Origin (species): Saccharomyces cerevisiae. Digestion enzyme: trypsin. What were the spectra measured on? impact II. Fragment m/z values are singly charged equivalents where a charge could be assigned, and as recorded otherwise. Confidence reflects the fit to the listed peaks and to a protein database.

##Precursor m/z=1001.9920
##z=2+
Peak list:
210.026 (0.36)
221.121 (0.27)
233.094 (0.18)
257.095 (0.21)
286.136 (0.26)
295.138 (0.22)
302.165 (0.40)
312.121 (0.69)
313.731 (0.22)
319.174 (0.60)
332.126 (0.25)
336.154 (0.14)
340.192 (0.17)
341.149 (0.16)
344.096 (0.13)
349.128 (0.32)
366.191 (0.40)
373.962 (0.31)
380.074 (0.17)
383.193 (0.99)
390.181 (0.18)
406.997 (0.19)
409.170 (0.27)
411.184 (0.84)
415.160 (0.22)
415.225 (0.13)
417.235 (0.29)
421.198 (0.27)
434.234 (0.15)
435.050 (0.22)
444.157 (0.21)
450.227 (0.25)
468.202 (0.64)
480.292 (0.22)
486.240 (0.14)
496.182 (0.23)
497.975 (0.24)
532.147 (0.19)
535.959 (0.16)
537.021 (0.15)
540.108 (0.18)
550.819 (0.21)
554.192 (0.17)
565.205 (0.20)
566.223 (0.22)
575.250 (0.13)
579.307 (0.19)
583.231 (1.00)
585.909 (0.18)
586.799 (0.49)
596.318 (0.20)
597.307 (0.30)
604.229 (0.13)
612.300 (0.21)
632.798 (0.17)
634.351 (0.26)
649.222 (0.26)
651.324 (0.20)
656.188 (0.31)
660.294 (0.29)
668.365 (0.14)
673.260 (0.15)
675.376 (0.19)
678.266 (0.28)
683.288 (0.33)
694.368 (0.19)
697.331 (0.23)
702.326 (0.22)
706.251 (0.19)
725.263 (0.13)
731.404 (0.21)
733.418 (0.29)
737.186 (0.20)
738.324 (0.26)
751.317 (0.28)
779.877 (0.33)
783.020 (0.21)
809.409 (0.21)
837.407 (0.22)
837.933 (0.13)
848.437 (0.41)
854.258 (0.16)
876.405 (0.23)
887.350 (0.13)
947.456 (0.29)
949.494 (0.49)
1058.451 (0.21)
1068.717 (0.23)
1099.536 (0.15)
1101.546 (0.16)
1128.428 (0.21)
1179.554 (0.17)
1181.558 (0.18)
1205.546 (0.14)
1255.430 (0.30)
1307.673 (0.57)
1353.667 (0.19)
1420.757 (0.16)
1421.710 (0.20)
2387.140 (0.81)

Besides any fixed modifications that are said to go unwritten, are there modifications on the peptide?
Yes, this peptide has cyclisation to pyroglutamate on the N-terminus.

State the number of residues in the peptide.
19 amino acid residues.

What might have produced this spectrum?
[Gln->pyro-Glu]-QAEVGDILNMTDVTTLGSR
Posterior probability: 99%

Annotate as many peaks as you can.
y3 = 319.174 | y6 = 634.351 | y7 = 733.418 | y8 = 848.437 | y9 = 949.494 | y12 = 1307.673 | y13 = 1420.757 | b3 = 312.121 | b4 = 411.184 | b5 = 468.202 | b6 = 583.231 | b8 = 809.409 | y4-NH3 = 415.225 | y16-NH3 2+ = 837.933 | a4 = 383.193